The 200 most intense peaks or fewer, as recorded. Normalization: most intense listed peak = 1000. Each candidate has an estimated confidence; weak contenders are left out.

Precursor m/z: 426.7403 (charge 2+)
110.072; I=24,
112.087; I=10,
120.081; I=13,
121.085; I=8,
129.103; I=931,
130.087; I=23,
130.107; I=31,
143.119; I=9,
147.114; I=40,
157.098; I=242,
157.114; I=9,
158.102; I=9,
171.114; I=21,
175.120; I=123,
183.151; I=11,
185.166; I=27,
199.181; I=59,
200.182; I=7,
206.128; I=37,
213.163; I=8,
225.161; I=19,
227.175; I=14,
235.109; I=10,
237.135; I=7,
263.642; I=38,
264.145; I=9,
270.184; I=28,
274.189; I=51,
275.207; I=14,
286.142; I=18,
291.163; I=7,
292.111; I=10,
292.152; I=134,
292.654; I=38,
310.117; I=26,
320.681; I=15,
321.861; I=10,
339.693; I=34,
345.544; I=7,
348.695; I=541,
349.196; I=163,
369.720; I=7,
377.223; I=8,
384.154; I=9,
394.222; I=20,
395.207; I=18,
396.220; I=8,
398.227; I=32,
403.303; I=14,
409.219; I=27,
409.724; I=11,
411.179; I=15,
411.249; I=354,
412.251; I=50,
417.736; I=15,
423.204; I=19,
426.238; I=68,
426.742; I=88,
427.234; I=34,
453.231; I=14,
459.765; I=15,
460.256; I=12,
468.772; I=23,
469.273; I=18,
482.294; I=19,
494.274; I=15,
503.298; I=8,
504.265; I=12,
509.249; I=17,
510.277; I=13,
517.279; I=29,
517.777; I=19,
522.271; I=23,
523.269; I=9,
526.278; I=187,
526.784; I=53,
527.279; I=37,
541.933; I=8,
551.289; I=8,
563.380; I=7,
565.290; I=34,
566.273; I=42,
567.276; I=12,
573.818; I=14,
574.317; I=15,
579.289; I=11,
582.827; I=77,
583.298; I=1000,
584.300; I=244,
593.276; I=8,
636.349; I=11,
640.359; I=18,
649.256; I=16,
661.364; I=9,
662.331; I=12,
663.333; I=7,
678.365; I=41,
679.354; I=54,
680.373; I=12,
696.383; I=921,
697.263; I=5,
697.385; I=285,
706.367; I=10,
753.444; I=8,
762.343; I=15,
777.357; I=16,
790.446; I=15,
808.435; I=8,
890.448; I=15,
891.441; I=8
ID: GVLGDHVR
Assignment confidence: 0.99
Alternatives: nothing close
Molecular formula: C36H61N13O11; Theoretical neutral mass: 851.4613 Da; Mass error: +5.5 ppm; Share of listed intensity explained: 84%; Bonds covered: 7 of 7; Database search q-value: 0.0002; From protein: Alanine--tRNA ligase (alaS, A0A8S0WYL7); Species: Acididesulfobacillus acetoxydans; Neutral mass: 851.466 Da; Order not fixed by the main ion series: none
Peaks accounted for: 110.07 is imm. H, 112.09 is imm. R-17, 129.10 is a2, 130.11 is a2 isotope, 143.12 is internal LG-28, 157.10 is b2, 158.10 is b2 isotope, 171.11 is internal LG, 175.12 is y1, 237.14 is internal HV, 263.64 is y4^2+, 264.15 is y4^2+ isotope, 270.18 is b3, 274.19 is y2, 286.14 is internal LGD, 292.15 is y5^2+, 292.65 is y5^2+ isotope, 310.12 is internal GDH, 339.69 is y6-18^2+, 348.70 is y6^2+, 349.20 is y6^2+ isotope, 394.22 is y3-17, 398.23 is y7^2+, 411.25 is y3, 412.25 is y3 isotope, 417.74 is parent-18^2+, 423.20 is internal LGDH, 426.74 is parent^2+, 509.25 is y4-17, 526.28 is y4, 527.28 is y4 isotope, 565.29 is y5-18, 566.27 is y5-17, 567.28 is y5-17 isotope, 579.29 is b6, 583.30 is y5, 584.30 is y5 isotope, 678.37 is b7, 679.35 is y6-17, 696.38 is y6, 697.39 is y6 isotope

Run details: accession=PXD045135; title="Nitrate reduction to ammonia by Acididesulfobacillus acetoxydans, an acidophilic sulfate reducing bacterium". The sample was obtained from Acididesulfobacillus acetoxydans. Conditions of this sample: strain: DSM 29876; material: cells; medium: anoxic basal medium with glycerol and yeast extract; time: mid-exponential phase; treatment: nitrate as electron acceptor (20 mM nitrate). The protease here was trypsin. Fragment spectra were generated by HCD and measured on Orbitrap Exploris 480.